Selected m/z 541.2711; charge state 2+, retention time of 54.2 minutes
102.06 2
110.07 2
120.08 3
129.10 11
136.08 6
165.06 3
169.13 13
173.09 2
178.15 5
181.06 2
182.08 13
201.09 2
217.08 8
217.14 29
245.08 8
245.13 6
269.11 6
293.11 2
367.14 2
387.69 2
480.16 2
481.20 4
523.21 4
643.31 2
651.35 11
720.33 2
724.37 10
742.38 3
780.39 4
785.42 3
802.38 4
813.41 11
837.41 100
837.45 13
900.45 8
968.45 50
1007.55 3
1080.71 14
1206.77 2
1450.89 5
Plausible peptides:
#1 LMGLANAAASY, almost certain, 99%
PTMs: none | Precursor mass error: +0.2 ppm | Explained intensity: 57% | Taxon: Homo sapiens | Residues the ladder does not order: L4-A9
Labelled peaks: Y immonium at 136.08, y1 at 182.08, a2 at 217.14, b2 at 245.13, y2 at 269.11, y8 at 780.39, y9 at 837.41, y10 at 968.45

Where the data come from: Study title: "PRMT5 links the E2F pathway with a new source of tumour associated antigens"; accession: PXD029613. This sample is of Homo sapiens origin. Protease digestion: not performed. Run on Orbitrap Fusion Lumos.